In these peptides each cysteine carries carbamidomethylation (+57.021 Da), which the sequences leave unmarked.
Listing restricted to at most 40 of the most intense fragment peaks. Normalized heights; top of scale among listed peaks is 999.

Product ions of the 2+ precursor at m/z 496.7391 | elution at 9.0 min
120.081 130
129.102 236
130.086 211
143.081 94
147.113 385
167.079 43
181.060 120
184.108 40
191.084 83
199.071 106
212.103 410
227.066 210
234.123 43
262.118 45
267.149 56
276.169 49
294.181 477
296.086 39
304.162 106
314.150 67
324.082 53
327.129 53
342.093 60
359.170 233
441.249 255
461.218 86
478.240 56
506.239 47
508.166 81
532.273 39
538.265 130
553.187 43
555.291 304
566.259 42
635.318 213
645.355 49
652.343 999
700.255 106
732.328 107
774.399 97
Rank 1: SMELLDER
Assignment confidence: probable
Could also be: none
PTMs: none; Formula: C40H69N11O16S; Theoretical neutral mass: 991.4644 Da; Bonds covered: 4 of 7
Ions assigned:
304.162 → y2
774.399 → y6
191.084 → a2
645.355 → y5
532.273 → y4

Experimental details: Digested with trypsin. The mass spectrometer used for acquisition was Orbitrap Fusion Lumos.